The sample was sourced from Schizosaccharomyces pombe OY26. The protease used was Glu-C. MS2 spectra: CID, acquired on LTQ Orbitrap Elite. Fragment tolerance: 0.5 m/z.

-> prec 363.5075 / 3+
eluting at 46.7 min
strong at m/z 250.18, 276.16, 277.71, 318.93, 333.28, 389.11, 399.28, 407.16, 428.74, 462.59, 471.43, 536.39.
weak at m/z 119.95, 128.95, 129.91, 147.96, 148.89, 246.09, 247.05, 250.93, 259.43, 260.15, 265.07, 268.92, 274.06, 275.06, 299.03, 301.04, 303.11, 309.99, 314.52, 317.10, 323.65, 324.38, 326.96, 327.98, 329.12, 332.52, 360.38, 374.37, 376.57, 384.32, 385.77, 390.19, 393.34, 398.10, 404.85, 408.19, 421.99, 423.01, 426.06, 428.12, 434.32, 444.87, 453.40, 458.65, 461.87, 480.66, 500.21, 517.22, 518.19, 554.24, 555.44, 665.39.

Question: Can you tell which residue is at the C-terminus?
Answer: Glutamate (E).

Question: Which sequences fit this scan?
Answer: QYDKFMKE
Assignment confidence: almost certain, 99%

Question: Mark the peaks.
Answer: 119.95 (immonium F), 147.96 (y1), 276.16 (y2), 277.71 (y4^2), 389.11 (b3-H2O or y3-H2O), 399.28 (y6^2), 407.16 (y3 or b3), 471.43 (b7^2), 480.66 (y7^2), 517.22 (b4-H2O), 554.24 (y4)

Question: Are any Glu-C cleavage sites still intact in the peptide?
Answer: No missed sites.

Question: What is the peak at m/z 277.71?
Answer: mz=277.71; ion=y4^2; description=the last 4 residues (FMKE), charge 2+

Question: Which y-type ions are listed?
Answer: y1, y2, y4, y6 and y7.

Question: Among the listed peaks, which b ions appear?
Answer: b7.